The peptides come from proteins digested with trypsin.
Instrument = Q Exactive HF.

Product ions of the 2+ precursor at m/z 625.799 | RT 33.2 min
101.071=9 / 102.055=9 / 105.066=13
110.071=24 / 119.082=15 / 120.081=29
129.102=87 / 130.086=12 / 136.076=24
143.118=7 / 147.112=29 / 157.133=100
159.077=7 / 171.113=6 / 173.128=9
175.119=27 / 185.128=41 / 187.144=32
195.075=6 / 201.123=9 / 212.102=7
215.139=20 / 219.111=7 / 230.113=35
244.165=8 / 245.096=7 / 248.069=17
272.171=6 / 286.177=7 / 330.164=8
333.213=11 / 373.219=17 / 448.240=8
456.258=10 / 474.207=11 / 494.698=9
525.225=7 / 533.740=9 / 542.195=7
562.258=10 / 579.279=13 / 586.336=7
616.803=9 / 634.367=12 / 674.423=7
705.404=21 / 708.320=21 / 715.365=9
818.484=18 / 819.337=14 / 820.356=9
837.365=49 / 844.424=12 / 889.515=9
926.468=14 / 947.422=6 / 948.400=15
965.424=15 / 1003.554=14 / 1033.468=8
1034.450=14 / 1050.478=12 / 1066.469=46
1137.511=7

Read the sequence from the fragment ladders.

Precursor m/z = 625.799, charge = 2+, neutral mass = 1249.583 Da.

In the y series, reading runs from the C-terminus and begins at water plus a proton (19.018):
y1 147.112: +128.094 = K
y3 333.213: +186.101 = perhaps S + V (order unknown)
y4 448.240: +115.027 = D
y5 579.279: +131.039 = M
y6 708.320: +129.041 = E
y7 837.365: +129.045 = E
y8 965.424: +128.059 = Q
y9 1066.469: +101.045 = T
Mass difference, last y ion to MH+: 184.12 = perhaps A + L/I (order unknown)

The b ladder begins at 1.007 (a proton) and is read from the N-terminus:
b2 185.128: +184.121 = perhaps A + L/I (order unknown)
b3 286.177: +101.049 = T

What the steps support is <184.121>TQEEMD<186.101>K; they leave the rest open.

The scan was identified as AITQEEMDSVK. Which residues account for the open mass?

- AI: calculated 184.121, observed 184.121
- SV: calculated 186.100, observed 186.101
The peptide's calculated mass is 1249.586 Da.

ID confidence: almost certain
Assignments: a2 (157.133); y1-H2O (129.102); y7 (837.365); y9 (1066.469); b2 (185.128); y1 (147.112); y6 (708.320); y8 (965.424); y8-NH3 (948.400); y5 (579.279); y1-NH3 (130.086); y3 (333.213); y8-H2O^2+ (474.207); y5-NH3 (562.258); immonium Q (101.071); immonium E (102.055); y9^2+ (533.740); y4 (448.240); y9-NH3^2+ (525.225); b3 (286.177); y8-H2O (947.422)